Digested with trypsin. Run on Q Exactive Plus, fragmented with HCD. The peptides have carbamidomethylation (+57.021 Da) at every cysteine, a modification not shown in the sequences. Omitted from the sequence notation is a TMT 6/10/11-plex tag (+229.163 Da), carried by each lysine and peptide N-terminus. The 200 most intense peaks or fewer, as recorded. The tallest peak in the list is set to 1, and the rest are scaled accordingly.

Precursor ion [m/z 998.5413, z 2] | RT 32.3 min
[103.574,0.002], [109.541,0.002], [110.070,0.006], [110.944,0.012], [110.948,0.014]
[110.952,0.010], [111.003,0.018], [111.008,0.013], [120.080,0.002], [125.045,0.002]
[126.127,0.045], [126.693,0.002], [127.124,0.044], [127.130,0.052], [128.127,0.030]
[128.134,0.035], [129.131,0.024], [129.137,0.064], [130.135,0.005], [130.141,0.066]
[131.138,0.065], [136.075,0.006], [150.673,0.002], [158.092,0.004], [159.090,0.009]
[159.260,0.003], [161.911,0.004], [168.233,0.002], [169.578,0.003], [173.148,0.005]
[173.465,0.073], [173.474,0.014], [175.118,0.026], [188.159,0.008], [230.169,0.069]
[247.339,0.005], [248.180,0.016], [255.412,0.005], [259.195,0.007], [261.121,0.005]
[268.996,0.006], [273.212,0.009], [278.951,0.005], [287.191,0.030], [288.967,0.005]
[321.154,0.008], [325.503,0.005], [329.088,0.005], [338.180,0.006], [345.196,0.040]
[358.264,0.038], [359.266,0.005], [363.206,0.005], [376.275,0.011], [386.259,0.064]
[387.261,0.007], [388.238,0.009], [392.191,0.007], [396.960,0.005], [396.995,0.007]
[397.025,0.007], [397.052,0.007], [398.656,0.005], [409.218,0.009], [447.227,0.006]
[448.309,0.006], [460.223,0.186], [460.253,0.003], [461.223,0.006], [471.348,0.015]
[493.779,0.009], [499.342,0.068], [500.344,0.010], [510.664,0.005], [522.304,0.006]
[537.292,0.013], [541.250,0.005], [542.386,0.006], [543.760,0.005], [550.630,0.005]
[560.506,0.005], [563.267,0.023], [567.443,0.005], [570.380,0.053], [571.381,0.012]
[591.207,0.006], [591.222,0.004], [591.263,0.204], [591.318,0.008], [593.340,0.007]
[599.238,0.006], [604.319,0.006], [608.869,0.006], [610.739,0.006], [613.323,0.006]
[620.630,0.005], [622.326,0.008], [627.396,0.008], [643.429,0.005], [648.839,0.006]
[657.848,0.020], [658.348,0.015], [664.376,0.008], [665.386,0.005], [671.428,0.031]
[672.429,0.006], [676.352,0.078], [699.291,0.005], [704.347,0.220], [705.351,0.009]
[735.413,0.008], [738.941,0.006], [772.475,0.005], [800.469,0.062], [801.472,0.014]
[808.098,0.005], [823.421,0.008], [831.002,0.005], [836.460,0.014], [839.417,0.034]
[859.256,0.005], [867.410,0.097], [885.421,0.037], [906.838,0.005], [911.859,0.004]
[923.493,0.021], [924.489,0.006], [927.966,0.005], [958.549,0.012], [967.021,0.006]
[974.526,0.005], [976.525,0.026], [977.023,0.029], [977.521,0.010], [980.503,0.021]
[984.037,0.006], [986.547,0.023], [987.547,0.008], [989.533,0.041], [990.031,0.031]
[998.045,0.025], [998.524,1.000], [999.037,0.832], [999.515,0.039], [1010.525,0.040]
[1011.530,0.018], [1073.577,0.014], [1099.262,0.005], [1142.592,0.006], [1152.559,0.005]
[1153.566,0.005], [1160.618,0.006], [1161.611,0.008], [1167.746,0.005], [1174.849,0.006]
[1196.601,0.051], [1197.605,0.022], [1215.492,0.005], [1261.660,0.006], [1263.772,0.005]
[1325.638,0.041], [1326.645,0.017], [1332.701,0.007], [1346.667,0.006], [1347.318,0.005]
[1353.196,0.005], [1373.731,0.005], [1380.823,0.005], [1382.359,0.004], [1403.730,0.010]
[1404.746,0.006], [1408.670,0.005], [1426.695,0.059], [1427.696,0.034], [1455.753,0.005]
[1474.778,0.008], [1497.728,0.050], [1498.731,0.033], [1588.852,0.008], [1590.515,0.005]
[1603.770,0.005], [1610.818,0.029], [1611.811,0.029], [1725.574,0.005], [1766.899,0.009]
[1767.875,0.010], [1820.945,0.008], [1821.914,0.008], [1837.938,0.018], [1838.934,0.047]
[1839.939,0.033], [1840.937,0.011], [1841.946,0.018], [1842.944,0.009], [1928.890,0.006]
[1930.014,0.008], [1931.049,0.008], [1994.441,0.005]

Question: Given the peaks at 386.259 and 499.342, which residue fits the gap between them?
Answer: The gap is 113.083, which matches leucine or isoleucine (L/I), residue mass 113.084.

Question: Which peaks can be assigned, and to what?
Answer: 126.127 tag reporter, 127.124 tag reporter, 127.130 tag reporter, 128.127 tag reporter, 128.134 tag reporter, 129.131 tag reporter, 129.137 tag reporter, 130.135 tag reporter, 130.141 tag reporter, 131.138 tag reporter, 136.075 Y immonium, 158.092 y1-NH3, 159.090 W immonium, 175.118 y1, 230.169 intact tag, 259.195 a1, 287.191 b1, 321.154 y2-NH3, 338.180 y2, 358.264 a2, 359.266 a2 isotope, 386.259 b2, 387.261 b2 isotope, 392.191 y3-NH3, 409.218 y3, 471.348 a3, 499.342 b3, 500.344 b3 isotope, 522.304 y4, 542.386 a4, 570.380 b4, 571.381 b4 isotope, 593.340 y5, 643.429 a5, 664.376 y6, 671.428 b5, 672.429 b5 isotope, 735.413 y7, 772.475 a6, 800.469 b6, 801.472 b6 isotope, 836.460 y8, 923.493 y9, 924.489 y9 isotope, 958.549 a7, 986.547 b7, 987.547 b7 isotope, 989.533 precursor-H2O++, 990.031 precursor-H2O++ isotope, 1010.525 y10, 1011.530 y10 isotope, 1073.577 b8, 1142.592 b9-H2O, 1160.618 b9, 1196.601 y11, 1197.605 y11 isotope, 1261.660 b10, 1325.638 y12, 1326.645 y12 isotope, 1332.701 b11, 1403.730 b12, 1408.670 y13-H2O, 1426.695 y13, 1427.696 y13 isotope, 1474.778 b13, 1497.728 y14, 1498.731 y14 isotope, 1610.818 y15, 1611.811 y15 isotope

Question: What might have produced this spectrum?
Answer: GVLATEWSSTAAALAYR
Conf.: 99%
Next best: none in contention

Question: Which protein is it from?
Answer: ABM domain-containing protein (CTHT_0059840, G0SEV5, Chaetomium thermophilum), residues 47 to 63.

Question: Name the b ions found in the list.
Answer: b1, b2, b3, b4, b5, b6, b7, b8, b9, b10, b11, b12 and b13.

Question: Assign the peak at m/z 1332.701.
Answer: The annotation at m/z 1332.701 is b11, which stands for the first 11 residues (GVLATEWSSTA), charge 1+.

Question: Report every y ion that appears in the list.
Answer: y1, y2, y3, y4, y5, y6, y7, y8, y9, y10, y11, y12, y13, y14 and y15.